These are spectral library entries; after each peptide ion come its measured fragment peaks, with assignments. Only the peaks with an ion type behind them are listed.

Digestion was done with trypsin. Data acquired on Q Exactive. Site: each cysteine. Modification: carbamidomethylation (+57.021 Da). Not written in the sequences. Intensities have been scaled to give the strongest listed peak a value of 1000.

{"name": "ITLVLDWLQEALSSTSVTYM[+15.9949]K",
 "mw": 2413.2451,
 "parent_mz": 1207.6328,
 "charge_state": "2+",
 "peaks": [[159.092, 146, "immonium W"], [197.128, 381, "b2-H2O"], [215.139, 286, "b2"], [258.108, 129, "QE internal"], [294.149, 304, "y2"], [296.197, 148, "TLV-H2O internal"], [302.114, 232, "DW internal"], [310.213, 1000, "b3-H2O"], [314.208, 227, "TLV internal"], [328.223, 352, "b3"], [393.214, 143, "y3-CH4SO"], [399.297, 214, "a4"], [415.198, 198, "LDW internal"], [427.292, 226, "b4"], [457.210, 219, "y3"], [494.260, 221, "y4-CH4SO"], [558.259, 532, "y4"], [593.333, 190, "y5-CH4SO"], [680.359, 178, "y6-CH4SO"], [744.359, 185, "y6"], [781.411, 158, "y7-CH4SO"], [841.482, 186, "b7"], [845.408, 130, "y7"], [868.441, 231, "y8-CH4SO"], [932.439, 170, "y8"], [955.475, 275, "y9-CH4SO"], [1019.473, 206, "y9"], [1203.600, 192, "y11"], [1509.781, 164, "y14-CH4SO"]]}
Probability correct: 99%

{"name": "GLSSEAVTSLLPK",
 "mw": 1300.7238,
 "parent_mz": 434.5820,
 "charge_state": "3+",
 "peaks": [[129.102, 134, "y1-H2O"], [143.118, 722, "a2"], [147.076, 94, "SS-CO internal"], [147.113, 125, "y1"], [171.112, 162, "b2"], [175.071, 91, "SS internal"], [189.087, 109, "TS internal"], [217.082, 61, "SE internal"], [226.155, 70, "y2-H2O"], [244.166, 1000, "y2"], [284.160, 80, "TSL-H2O internal"], [302.171, 60, "TSL internal"], [357.250, 143, "y3"], [375.152, 67, "SSEA internal"], [415.255, 61, "TSLL internal"], [456.211, 60, "b5-H2O"], [470.336, 58, "y4"], [545.259, 92, "b6"], [557.367, 125, "y5"], [658.412, 320, "y6"]]}
Probability correct: 99%

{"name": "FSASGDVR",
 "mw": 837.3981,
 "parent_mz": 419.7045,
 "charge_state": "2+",
 "peaks": [[120.081, 1000, "immonium F"], [131.081, 47, "SA-CO internal"], [158.092, 20, "y1-NH3"], [159.076, 27, "SA internal"], [175.119, 142, "y1"], [207.113, 267, "a2"], [217.097, 144, "b2-H2O"], [235.108, 76, "b2"], [257.161, 27, "y2-NH3"], [260.088, 34, "SGD internal"], [274.187, 602, "y2"], [288.134, 31, "b3-H2O"], [446.236, 49, "y4"], [533.267, 173, "y5"], [604.305, 319, "y6"], [673.326, 22, "y7-H2O"], [691.337, 331, "y7"]]}
Probability correct: 99%

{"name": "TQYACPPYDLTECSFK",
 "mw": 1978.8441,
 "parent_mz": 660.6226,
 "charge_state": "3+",
 "peaks": [[120.081, 374, "immonium F"], [129.102, 481, "y1-H2O"], [133.043, 605, "immonium C(cam)"], [136.076, 855, "immonium Y"], [147.113, 273, "y1"], [230.114, 576, "b2"], [248.070, 181, "CS internal"], [294.182, 192, "y2"], [376.151, 236, "b3-NH3"], [381.213, 277, "y3"], [393.177, 319, "b3"], [464.215, 404, "b4"], [473.203, 1000, "PPYD internal"], [541.245, 598, "y4"], [624.247, 609, "b5"], [678.812, 317, "y11++"], [771.334, 418, "y6"], [884.420, 385, "y7"], [999.448, 533, "y8"], [1162.506, 319, "y9"]]}
Probability correct: 99%

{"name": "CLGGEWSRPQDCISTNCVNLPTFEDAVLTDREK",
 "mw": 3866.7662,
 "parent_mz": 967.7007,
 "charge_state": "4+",
 "peaks": [[120.081, 51, "immonium F"], [133.043, 172, "a1"], [246.127, 1000, "a2"], [274.122, 166, "b2"], [331.144, 118, "b3"], [374.149, 84, "NCV internal"], [432.257, 150, "y3"], [517.209, 60, "b5"], [590.245, 57, "PTFED internal"], [648.332, 116, "y5"], [661.284, 62, "PTFEDA internal"], [760.883, 159, "y13++"], [761.411, 112, "y6"], [780.342, 67, "b13++"], [860.484, 60, "y7"], [931.521, 177, "y8"], [946.425, 104, "b8"], [1046.548, 155, "y9"], [1155.050, 53, "y20++"], [1175.590, 78, "y10"], [1286.559, 105, "b11"], [1322.657, 70, "y11"], [1423.712, 58, "y12"], [1502.740, 95, "y13-H2O"], [1520.759, 604, "y13"], [1633.854, 74, "y14"]]}
Probability correct: 99%

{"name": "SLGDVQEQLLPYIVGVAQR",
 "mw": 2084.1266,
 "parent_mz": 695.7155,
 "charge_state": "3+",
 "peaks": [[136.076, 115, "immonium Y"], [173.128, 385, "a2"], [175.118, 140, "y1"], [201.123, 212, "b2"], [233.129, 329, "PY-CO internal"], [258.109, 91, "QE internal"], [261.123, 409, "PY internal"], [374.211, 254, "y3"], [473.282, 195, "y4"], [501.790, 125, "y9++"], [530.305, 761, "y5"], [629.373, 737, "y6"], [742.457, 408, "y7"], [857.401, 249, "b8"], [905.523, 124, "y8"], [970.489, 175, "b9"], [1002.575, 1000, "y9"]]}
Probability correct: 99%